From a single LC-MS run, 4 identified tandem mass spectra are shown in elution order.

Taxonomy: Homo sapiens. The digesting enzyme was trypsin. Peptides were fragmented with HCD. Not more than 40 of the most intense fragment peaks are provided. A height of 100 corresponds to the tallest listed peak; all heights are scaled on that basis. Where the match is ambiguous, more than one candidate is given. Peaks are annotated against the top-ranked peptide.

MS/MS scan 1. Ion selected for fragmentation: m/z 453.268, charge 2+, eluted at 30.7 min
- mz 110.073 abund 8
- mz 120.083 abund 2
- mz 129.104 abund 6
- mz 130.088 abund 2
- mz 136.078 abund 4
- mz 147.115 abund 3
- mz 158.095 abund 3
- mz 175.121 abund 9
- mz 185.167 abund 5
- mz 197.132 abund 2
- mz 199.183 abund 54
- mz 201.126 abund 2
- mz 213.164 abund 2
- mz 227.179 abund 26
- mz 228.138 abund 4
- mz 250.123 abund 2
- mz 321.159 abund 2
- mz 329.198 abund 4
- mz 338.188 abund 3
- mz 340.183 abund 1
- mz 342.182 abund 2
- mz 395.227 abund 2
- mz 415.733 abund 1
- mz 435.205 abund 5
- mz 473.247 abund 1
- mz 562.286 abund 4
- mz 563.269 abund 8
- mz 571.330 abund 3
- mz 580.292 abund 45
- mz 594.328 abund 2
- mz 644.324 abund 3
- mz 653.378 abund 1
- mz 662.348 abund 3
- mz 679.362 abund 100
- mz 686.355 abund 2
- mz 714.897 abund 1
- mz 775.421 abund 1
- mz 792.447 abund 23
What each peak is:
mz,ion
175.121,y1
338.188,y2
580.292,y4
679.362,y5
340.183,y5 2+
792.447,y6
227.179,b2
158.095,y1-NH3
321.159,y2-NH3
435.205,y3-NH3
563.269,y4-NH3
775.421,y6-NH3
199.183,a2
185.167,int. LV-CO
213.164,int. LV
228.138,int. VQ
342.182,int. VQN
136.078,Y immonium
Assignment: LLVQNYR (0.99)
Molecular formula: C41H68N12O11
Bond coverage: 5 of 6
Protein match: Carbonic anhydrase 14 (CA14, Q9ULX7)
Neutral mass: 904.521 Da
Residues the ladder does not order: Q4-N5

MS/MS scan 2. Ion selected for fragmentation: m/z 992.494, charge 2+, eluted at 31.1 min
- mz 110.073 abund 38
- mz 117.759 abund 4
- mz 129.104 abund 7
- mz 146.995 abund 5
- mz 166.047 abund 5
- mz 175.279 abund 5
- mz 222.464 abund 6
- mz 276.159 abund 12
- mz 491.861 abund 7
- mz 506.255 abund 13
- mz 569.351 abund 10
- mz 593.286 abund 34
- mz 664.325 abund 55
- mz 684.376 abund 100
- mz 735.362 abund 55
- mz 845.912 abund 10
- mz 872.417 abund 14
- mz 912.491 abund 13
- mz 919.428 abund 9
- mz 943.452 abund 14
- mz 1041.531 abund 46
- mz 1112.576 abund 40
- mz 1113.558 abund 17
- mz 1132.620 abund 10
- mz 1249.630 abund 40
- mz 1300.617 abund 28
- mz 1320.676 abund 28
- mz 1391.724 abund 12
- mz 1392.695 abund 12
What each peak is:
mz,ion
276.159,y2
506.255,y4
593.286,y5
664.325,y6
735.362,y7
872.417,y8
943.452,y9
1300.617,y12
569.351,b4
684.376,b5
912.491,b7
1041.531,b8
1112.576,b9
1249.630,b10
1320.676,b11
1391.724,b12
129.104,y1-H2O
845.912,b15-H2O 2+
110.073,H immonium
Assignment: [+42.0106]-KRELDVEEAHAASTEEK (0.99)
Molecular formula: C82H134N24O33
Bond coverage: 10 of 16
Protein match: m7GpppX diphosphatase (DCPS, Q96C86)
Neutral mass: 1982.973 Da
Residues the ladder does not order: K1-L4, V6-E7, T14-E15, E16-K17

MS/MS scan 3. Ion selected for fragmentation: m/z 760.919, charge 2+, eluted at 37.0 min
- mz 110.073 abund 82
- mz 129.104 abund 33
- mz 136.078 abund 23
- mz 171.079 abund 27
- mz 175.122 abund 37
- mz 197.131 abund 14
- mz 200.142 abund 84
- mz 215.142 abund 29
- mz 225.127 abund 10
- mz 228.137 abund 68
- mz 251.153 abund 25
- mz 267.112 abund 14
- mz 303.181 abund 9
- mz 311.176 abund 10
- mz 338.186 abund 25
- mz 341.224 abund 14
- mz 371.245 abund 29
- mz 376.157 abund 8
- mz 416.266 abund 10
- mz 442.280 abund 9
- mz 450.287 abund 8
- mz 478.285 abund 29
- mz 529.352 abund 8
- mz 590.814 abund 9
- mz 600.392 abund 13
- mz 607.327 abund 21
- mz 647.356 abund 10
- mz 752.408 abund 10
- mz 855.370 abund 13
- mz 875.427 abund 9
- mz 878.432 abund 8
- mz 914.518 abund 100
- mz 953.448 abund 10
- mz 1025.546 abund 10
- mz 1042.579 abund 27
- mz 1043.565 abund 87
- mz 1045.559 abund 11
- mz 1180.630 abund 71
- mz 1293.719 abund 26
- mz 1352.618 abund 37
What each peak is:
mz,ion
175.122,y1
303.181,y2
416.266,y3
529.352,y4
600.392,y5
914.518,y8
1043.565,y9
1180.630,y10
590.814,y10 2+
1293.719,y11
647.356,y11 2+
228.137,b2
341.224,b3
478.285,b4
607.327,b5
1025.546,y9-H2O
200.142,a2
450.287,a4
752.408,p-NH3 2+
251.153,int. LH
267.112,int. HQ[+0.9840]
110.073,H immonium
Assignment: NILHQ[+0.9840]GQEAILQR (0.99)
Molecular formula: C65H109N21O21
Bond coverage: 9 of 12
Protein match: m7GpppX diphosphatase (DCPS, Q96C86)
Neutral mass: 1519.823 Da
Residues the ladder does not order: N1-I2, G6-E8

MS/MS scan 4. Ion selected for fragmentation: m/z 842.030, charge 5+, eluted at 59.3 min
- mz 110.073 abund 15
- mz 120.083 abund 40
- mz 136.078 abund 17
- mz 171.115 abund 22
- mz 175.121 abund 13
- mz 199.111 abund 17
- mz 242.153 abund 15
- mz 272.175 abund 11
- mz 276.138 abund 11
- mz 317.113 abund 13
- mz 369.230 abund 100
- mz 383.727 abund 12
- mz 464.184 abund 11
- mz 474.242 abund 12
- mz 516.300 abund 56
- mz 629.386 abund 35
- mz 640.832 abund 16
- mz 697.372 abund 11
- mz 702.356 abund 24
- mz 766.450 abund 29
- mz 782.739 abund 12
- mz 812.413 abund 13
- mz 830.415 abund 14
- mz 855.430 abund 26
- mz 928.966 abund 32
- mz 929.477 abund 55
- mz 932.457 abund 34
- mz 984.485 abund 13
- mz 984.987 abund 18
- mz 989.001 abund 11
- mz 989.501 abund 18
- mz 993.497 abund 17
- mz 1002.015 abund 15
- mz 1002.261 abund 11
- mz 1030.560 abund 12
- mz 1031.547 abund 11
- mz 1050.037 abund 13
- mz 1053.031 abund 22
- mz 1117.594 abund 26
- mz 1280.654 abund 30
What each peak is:
mz,ion
175.121,y1
272.175,y2
369.230,y3
516.300,y4
629.386,y5
766.450,y6
383.727,y6 2+
1030.560,y8
1117.594,y9
1280.654,y10
640.832,y10 2+
697.372,y11 2+
855.430,y14 2+
928.966,y15 2+
984.485,y16-NH3 2+
171.115,int. VA
242.153,int. QL
276.138,int. FQ
317.113,int. SND
464.184,int. FSND
110.073,H immonium
120.083,F immonium
136.078,Y immonium
984.987,y16-NH3 2+ isotope
Assignment: [+42.0106]-TPFQVEQVAQLLTGSPELQLQFSNDIYSTYHLFPPR (0.90)
Molecular formula: C194H289N47O58
Bond coverage: 12 of 35
Protein match: m7GpppX diphosphatase (DCPS, Q96C86)
Neutral mass: 4205.114 Da
Residues the ladder does not order: T1-Q21, S23-D25, T29-Y30